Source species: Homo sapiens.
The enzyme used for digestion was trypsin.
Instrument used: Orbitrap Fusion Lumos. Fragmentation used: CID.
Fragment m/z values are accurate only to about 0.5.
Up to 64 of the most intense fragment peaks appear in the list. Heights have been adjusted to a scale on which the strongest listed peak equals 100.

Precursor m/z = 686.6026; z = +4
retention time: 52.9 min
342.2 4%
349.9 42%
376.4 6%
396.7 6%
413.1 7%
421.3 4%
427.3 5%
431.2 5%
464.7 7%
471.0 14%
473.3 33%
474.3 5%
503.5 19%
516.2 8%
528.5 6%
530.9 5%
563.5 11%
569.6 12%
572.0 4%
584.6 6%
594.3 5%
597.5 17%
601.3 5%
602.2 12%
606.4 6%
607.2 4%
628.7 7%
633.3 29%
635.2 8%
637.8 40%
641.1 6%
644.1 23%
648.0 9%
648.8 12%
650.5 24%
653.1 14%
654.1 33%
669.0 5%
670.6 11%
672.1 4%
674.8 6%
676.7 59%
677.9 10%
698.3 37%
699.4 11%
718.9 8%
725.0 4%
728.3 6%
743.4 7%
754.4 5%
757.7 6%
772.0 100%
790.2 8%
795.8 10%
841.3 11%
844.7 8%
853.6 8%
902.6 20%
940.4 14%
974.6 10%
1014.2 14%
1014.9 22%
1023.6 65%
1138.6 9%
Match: (+229.16)-ASQPDLVDT(+79.97)PTS(+79.97)SK(+229.16)PQPK(+229.16)
Probability correct: 65%
Next best: (+229.16)-ASQPDLVDT(+79.97)PTSS(+79.97)K(+229.16)PQPK(+229.16), probability 20%; (+229.16)-ASQPDLVDT(+79.97)PT(+79.97)SSK(+229.16)PQPK(+229.16), probability 10%
The fragments leave the site open.
Species: Homo sapiens; Neutral mass: 2742.381 Da
Marked peaks (first sequence): y4^2+ at 349.9 | y1 at 376.4 | y2 at 473.3 | y2 isotope at 474.3 | y9^3+ at 503.5 | b3 at 516.2 | y3 at 601.3 | y7-98^2+ at 606.4 | y12^3+ at 635.2 | b11-98^2+ at 669.0 | y4 at 698.3 | y4 isotope at 699.4 | b5 at 728.3 | y9^2+ at 754.4 | b13-98^2+ or y10-98^2+ at 795.8 | b6 at 841.3 | y11-98^2+ at 853.6 | y11^2+ at 902.6 | b7 at 940.4 | b14-98^2+ at 974.6 | b14-17^2+ or b14-18^2+ at 1014.9 | b14^2+ at 1023.6 | b9-98 at 1138.6